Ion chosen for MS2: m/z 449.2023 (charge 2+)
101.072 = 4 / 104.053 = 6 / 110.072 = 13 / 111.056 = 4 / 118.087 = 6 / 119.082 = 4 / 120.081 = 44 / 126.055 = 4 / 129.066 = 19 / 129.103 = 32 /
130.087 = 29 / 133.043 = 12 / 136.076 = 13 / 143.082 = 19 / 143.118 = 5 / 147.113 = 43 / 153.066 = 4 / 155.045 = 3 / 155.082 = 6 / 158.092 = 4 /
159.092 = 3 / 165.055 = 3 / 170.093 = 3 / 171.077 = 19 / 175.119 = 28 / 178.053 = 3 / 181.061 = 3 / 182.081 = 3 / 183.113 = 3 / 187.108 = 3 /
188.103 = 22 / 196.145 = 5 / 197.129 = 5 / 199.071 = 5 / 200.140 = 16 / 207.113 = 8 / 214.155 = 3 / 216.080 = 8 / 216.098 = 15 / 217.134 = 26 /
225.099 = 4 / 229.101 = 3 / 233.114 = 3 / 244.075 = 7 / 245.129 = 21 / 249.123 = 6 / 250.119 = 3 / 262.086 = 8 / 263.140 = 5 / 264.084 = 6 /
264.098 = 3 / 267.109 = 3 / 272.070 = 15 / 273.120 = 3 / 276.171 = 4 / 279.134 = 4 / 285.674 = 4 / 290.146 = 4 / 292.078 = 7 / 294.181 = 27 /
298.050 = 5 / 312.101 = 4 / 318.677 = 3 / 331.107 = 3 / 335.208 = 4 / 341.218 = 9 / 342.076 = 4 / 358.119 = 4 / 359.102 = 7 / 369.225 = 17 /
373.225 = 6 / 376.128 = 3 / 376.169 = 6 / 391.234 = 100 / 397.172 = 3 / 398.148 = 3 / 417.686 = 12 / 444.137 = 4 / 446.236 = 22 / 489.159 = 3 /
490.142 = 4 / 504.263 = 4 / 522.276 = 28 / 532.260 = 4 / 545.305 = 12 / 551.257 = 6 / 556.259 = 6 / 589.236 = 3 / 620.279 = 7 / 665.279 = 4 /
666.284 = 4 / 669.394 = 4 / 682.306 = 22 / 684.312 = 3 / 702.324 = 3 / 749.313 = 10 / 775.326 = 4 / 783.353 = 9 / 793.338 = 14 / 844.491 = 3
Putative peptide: NTC[Carbamidomethyl]MPFK
Confidence: 99%
Calculated mass: 896.3884 Da
Precursor mass error: +1.8 ppm
Explained intensity: 45%
Cleavages seen: 6 of 6
Observed mass: 896.390 Da
Stretches of unproven order: none
Labelled peaks: 104.053 is immonium M | 120.081 is immonium F | 129.103 is y1-H2O | 130.087 is y1-NH3 | 133.043 is immonium C(cam) | 147.113 is y1 | 188.103 is a2 | 199.071 is b2-NH3 | 216.098 is b2 | 276.171 is y2-H2O | 294.181 is y2 | 358.119 is b3-H2O | 359.102 is b3-NH3 | 373.225 is y3-H2O | 376.128 is b3 | 376.169 is MPF internal | 391.234 is y3 | 489.159 is b4-H2O | 490.142 is b4-NH3 | 504.263 is y4-H2O | 522.276 is y4 | 665.279 is y5-NH3 | 682.306 is y5 | 783.353 is y6
Likely interfering peptide: NYSHSLVVGVDR (3+, m/z 449.23): 175.119 is y1 | 290.146 is y2 | 446.236 is y4 | 545.305 is y5 | 589.236 is b5 | 702.324 is b6 | 844.491 is y8

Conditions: Sampled organism(s): Macrostomum lignano. Sample details: strain: DV1; material: tail tissue; extract: deglycosylated. Digestion enzyme: trypsin. Which instrument and fragmentation? Q Exactive and HCD.